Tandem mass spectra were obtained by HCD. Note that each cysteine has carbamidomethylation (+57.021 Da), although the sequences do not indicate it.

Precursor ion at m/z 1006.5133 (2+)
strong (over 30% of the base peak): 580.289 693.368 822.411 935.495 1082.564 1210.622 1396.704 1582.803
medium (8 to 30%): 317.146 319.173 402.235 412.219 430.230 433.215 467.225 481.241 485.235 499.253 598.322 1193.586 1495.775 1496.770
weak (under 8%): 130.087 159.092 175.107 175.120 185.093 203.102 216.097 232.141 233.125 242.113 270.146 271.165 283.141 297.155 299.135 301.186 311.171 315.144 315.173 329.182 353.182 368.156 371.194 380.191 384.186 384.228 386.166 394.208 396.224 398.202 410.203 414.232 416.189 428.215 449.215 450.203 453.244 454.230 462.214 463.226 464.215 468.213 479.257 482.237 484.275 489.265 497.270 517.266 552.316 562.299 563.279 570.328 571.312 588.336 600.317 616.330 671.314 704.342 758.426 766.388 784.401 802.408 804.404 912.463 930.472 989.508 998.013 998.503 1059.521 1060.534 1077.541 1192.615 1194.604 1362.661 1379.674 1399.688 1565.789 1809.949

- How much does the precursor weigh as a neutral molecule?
  2011.012 Da, from (m/z − 1.00728) × 2.

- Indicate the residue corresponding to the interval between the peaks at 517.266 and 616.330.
  Peak-to-peak difference 99.064; matches valine (V), residue mass 99.068.

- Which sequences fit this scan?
  TTGGLSVWQFLELFNSGR
Probability correct: 0.99
Lower-ranked matches: none close

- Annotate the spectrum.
  imm. W: 159.092
a(2): 175.107
y(1): 175.120
b(2)-H2O: 185.093
b(2): 203.102
TGG internal: 216.097
y(2): 232.141
b(3)-H2O: 242.113
b(4)-H2O: 299.135
WQ internal: 315.144
b(4): 317.146
y(3): 319.173
TGGL internal: 329.182
a(5): 402.235
b(5)-H2O: 412.219
y(4)-NH3: 416.189
b(5): 430.230
y(4): 433.215
WQF internal: 462.214
a(6): 489.265
b(6)-H2O: 499.253
b(6): 517.266
y(5): 580.289
a(7): 588.336
b(7)-H2O: 598.322
b(7): 616.330
y(6): 693.368
b(8)-H2O: 784.401
b(8): 802.408
y(7)-H2O: 804.404
y(7): 822.411
b(9)-H2O: 912.463
b(9): 930.472
y(8): 935.495
parent-NH3++: 998.013
b(10)-H2O: 1059.521
b(10)-H2O isotope: 1060.534
b(10): 1077.541
y(9): 1082.564
y(10)-H2O: 1192.615
y(10)-NH3: 1193.586
y(10): 1210.622
y(11)-NH3: 1379.674
y(11): 1396.704
y(12): 1495.775
y(12) isotope: 1496.770
y(13)-NH3: 1565.789
y(13): 1582.803
y(16): 1809.949

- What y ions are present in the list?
  y1, y2, y3, y4, y5, y6, y7, y8, y9, y10, y11, y12, y13 and y16.